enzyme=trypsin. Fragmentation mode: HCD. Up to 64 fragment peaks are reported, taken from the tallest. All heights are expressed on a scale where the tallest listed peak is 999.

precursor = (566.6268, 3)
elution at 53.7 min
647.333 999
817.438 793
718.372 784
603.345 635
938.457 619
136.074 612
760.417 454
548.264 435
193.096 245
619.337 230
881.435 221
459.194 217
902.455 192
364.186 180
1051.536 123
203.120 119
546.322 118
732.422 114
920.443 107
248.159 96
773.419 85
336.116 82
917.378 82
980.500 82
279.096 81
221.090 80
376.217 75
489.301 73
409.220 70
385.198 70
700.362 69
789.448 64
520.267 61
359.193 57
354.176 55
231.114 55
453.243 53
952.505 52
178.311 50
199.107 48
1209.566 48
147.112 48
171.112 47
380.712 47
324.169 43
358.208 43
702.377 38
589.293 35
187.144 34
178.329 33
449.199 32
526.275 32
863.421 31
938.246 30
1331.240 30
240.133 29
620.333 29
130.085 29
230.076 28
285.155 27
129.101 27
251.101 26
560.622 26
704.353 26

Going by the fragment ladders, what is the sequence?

The precursor ion at m/z 566.6268 carries charge 3+, so its neutral mass is 1696.859 Da.

We read the y series from the C-terminus, starting from water plus a proton (19.018):
y1 147.112: +128.094 = K
y2 248.159: +101.047 = T
y3 376.217: +128.058 = Q
y4 489.301: +113.084 = L/I
y5 546.322: +57.021 = G
y6 603.345: +57.023 = G
y7 718.372: +115.027 = D
y8 881.435: +163.063 = Y
y9 938.457: +57.022 = G
y10 1051.536: +113.079 = L/I
From the end of the y ladder to the whole peptide (MH+): 646.33 = unidentified residues

Here is the b series, read from the N-terminus and starting from a proton (1.007):
b? 385.198: +384.191 = unidentified residues
b? 548.264: +163.066 = Y
b? 647.333: +99.069 = V
b? 760.417: +113.084 = L/I
b? 817.438: +57.021 = G
b? 980.500: +163.062 = Y
b? 1209.566: +229.066 = a gap (could be D + N, in either order)

That gives [384.191 Da]YVLGYDGGLQTK; these steps do not settle the rest. L = Leu or Ile.

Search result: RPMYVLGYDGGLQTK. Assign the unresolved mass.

384.191: RPM, 384.194 by calculation
Peptide mass: 1696.861 Da (calculated).

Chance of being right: 0.99
Fragment assignments:
129.101,y1-H2O
130.085,y1-NH3
136.074,imm Y
147.112,y1
171.112,LG internal
193.096,GY-CO internal
221.090,GY internal
230.076,DGG internal
248.159,y2
251.101,YD-CO internal
279.096,YD internal
324.169,b5^2+
336.116,GYD internal
358.208,y3-H2O
359.193,y3-NH3
376.217,y3
380.712,b6^2+
385.198,b3
409.220,b7^2+
449.199,LGYD internal
489.301,y4
520.267,a4
526.275,y10^2+
546.322,y5
548.264,b4
560.622,prec-H2O^3+
603.345,y6
619.337,a5
647.333,b5
700.362,y7-H2O
718.372,y7
732.422,a6
760.417,b6
817.438,b7
863.421,y8-H2O
881.435,y8
920.443,y9-H2O
938.457,y9
952.505,a8
980.500,b8
1051.536,y10
1209.566,b11
Probably mixed in: MVEAIDDLAR (2+, m/z 566.79): b2 231.114, y5 589.293, y6 702.377, y7 773.419, y8 902.455